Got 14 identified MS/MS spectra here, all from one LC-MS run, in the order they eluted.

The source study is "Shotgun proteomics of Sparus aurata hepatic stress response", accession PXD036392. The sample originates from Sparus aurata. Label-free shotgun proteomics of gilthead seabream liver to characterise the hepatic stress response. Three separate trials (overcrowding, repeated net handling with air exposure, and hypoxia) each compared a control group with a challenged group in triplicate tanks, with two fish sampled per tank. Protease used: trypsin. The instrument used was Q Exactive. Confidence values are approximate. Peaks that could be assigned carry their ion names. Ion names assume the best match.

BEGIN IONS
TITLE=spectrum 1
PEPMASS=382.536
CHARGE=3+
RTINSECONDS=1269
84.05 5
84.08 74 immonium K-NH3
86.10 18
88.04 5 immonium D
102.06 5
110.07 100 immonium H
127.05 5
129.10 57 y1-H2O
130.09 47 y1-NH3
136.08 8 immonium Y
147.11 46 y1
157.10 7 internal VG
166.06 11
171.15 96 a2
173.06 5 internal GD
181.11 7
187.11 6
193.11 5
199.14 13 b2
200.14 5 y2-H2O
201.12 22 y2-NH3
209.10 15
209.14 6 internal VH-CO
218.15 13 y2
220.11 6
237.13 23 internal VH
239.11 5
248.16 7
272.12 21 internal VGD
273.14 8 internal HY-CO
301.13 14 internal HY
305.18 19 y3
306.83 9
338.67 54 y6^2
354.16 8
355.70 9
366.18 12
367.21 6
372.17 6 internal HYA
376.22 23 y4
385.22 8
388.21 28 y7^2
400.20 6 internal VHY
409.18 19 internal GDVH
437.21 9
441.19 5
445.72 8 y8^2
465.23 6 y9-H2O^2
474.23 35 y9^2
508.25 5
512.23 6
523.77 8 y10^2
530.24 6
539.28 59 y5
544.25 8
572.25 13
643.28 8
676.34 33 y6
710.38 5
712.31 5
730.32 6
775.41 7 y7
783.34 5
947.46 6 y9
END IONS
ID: VVGDVHYASAK
Chance of being right: 0.99
PTMs: none
Bonds covered: 10 of 10

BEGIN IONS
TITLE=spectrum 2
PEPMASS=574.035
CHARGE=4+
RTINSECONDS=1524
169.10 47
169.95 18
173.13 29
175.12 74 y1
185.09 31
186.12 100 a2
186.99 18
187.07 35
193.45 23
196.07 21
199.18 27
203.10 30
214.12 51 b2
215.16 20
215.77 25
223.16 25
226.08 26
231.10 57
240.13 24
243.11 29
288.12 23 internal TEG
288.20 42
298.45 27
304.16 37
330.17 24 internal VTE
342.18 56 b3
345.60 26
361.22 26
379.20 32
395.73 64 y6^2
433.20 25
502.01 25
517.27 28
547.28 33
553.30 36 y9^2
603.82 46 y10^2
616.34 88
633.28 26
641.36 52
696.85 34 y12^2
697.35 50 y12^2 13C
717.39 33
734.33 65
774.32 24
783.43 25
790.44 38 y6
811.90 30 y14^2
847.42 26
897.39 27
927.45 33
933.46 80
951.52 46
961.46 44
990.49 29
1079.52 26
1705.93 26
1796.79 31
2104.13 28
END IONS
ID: VNQVTETEGETVTDHPQRPR
Chance of being right: 0.90
PTMs: none
Bonds covered: 8 of 19
Another precursor seems to contribute: SPNLTAEEER (2+, m/z 573.28): b2 185.09, y2 304.16, y3 433.20, y5 633.28, y6 734.33, y8 961.46

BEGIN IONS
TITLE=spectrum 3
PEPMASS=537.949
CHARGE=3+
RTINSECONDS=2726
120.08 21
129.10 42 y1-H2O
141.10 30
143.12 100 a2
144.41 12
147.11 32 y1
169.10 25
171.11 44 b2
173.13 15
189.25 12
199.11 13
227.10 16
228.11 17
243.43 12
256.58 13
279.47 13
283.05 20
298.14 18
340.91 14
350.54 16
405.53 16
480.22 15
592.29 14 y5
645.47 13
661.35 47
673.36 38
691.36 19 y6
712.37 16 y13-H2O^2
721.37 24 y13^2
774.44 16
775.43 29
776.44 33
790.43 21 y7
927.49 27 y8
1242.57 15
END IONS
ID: AVEGSLQHVVNETTK
Chance of being right: 0.90
PTMs: none
Bonds covered: 6 of 14

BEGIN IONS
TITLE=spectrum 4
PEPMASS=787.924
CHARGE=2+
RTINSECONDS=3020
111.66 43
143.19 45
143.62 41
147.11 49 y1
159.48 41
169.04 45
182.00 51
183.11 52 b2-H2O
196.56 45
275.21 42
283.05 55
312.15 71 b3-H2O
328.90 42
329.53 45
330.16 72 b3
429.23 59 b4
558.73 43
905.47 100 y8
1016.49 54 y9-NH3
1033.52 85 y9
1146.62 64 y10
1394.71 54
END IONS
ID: LSEVIQTNQNLTSK
Chance of being right: 0.90
PTMs: none
Bonds covered: 5 of 13

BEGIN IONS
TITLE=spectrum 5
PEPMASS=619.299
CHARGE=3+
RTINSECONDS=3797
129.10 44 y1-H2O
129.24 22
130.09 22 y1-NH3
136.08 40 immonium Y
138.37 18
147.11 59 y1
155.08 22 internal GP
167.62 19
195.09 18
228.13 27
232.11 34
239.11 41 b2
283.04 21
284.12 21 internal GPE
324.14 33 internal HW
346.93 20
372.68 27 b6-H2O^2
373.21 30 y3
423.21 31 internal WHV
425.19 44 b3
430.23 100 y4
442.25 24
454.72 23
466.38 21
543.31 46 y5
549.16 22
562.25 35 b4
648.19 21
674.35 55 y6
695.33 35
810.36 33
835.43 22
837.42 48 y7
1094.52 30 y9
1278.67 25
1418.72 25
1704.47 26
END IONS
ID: THWHVTEQYMIGPEK
Chance of being right: 0.99
PTMs: none
Bonds covered: 10 of 14

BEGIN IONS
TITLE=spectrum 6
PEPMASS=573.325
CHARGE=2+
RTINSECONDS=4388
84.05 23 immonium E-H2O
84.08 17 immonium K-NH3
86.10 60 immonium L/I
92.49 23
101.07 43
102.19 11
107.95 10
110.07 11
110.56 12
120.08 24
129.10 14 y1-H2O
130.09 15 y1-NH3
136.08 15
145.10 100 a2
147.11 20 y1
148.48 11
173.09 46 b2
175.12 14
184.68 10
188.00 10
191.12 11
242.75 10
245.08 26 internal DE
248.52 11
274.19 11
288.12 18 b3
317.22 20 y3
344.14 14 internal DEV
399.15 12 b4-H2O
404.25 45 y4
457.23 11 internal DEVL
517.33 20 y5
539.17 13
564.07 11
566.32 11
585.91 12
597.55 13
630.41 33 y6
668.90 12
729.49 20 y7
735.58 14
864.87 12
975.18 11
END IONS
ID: TADEVLISGIK
Chance of being right: 0.99
PTMs: none
Bonds covered: 8 of 10

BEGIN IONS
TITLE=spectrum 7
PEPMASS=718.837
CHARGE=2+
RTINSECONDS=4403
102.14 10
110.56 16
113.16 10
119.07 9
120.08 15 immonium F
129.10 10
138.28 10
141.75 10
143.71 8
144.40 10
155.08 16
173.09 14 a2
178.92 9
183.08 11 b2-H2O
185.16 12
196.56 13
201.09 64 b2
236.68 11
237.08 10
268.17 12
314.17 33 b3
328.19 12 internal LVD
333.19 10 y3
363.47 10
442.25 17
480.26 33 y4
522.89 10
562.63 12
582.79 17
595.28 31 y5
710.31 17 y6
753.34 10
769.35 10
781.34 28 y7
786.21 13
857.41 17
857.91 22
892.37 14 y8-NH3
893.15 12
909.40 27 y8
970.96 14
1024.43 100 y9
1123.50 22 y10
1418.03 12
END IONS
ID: EALVDQADDFTGR
Chance of being right: 0.99
PTMs: none
Bonds covered: 9 of 12

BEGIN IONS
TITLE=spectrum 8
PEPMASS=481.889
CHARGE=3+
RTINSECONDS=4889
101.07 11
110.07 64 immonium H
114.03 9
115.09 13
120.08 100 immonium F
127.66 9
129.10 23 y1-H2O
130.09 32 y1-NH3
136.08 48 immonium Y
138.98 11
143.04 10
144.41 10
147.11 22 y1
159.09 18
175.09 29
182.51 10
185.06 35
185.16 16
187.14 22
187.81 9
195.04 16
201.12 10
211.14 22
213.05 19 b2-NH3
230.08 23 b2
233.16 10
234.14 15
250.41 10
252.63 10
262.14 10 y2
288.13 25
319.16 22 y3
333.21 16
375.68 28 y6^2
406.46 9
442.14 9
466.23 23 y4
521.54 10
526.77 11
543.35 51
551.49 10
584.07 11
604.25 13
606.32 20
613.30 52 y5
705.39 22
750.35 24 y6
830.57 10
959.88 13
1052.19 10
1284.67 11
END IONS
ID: DNYSTIHFFGDK
Chance of being right: 0.99
PTMs: none
Bonds covered: 7 of 11

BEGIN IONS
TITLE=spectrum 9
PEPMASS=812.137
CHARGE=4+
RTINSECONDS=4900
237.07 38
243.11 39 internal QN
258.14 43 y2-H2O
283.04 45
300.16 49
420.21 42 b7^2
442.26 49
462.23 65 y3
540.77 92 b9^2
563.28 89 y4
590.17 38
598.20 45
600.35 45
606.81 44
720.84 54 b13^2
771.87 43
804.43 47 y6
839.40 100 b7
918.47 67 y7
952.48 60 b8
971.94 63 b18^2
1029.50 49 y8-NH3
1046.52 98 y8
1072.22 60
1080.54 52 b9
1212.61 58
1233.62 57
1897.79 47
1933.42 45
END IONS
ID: HRDTLTDIQTSGDTNTDAASVQNQLTWEK
Chance of being right: 0.90
PTMs: none
Bonds covered: 10 of 28

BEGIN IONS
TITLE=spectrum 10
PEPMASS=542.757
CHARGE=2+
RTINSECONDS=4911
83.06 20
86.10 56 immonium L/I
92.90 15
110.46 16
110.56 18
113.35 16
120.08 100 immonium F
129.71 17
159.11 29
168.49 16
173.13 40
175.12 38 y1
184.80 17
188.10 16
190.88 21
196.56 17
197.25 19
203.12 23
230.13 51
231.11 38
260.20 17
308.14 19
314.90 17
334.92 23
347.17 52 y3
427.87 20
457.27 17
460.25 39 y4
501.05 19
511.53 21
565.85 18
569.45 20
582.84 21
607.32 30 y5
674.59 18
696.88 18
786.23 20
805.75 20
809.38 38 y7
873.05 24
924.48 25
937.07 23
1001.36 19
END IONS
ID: QFSDFLGDR
Chance of being right: 0.99
PTMs: none
Bonds covered: 5 of 8

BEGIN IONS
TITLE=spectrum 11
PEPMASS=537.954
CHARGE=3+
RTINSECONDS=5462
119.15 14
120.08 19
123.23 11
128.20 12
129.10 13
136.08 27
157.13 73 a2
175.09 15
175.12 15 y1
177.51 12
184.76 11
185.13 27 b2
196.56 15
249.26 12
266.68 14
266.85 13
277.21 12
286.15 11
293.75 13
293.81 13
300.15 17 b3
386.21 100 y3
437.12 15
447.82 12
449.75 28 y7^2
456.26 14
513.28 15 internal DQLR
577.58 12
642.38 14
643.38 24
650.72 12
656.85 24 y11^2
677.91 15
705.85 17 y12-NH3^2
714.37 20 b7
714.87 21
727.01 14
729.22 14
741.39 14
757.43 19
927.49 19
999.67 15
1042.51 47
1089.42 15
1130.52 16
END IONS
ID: ALDSVLDQLRDPNR
Chance of being right: 0.90
PTMs: none
Bonds covered: 5 of 13

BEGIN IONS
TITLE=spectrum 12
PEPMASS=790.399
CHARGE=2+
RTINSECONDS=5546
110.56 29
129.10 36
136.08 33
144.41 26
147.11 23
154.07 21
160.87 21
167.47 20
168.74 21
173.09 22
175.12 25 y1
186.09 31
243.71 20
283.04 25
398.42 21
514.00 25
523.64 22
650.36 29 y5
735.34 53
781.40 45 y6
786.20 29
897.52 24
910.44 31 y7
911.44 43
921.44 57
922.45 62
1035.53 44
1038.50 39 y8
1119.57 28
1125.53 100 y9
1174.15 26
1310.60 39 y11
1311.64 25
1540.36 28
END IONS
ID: LGVGQSQEMNTLFR
Chance of being right: 0.99
PTMs: none
Bonds covered: 7 of 13

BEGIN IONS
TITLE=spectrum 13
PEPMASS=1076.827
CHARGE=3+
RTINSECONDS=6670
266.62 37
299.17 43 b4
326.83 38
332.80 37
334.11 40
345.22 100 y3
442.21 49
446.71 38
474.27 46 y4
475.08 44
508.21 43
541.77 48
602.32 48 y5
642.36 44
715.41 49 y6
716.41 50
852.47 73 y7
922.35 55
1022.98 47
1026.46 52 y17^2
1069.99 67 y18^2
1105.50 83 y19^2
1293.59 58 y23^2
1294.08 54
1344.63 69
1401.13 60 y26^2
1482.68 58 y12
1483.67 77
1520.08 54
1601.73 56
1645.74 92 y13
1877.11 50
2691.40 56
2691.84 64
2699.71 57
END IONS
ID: AGLGEGGTGGYVASGYSVYEEENEHLQEGLR
Chance of being right: 0.90
PTMs: none
Bonds covered: 13 of 30

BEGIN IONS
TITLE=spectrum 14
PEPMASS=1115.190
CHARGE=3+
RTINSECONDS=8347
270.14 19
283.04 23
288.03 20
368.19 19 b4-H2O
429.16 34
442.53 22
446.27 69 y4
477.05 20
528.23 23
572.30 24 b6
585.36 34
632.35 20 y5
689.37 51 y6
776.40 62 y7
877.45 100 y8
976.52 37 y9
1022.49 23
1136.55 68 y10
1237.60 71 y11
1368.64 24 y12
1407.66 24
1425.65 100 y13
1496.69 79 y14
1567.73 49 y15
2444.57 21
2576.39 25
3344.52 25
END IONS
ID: LGTNVSPVC[Carbamidomethyl]LAGTNDNYAAGMTC[Carbamidomethyl]VTSGWGLTR
Chance of being right: 0.90
PTMs: carbamidomethylation on C9 and carbamidomethylation on C23
Bonds covered: 13 of 31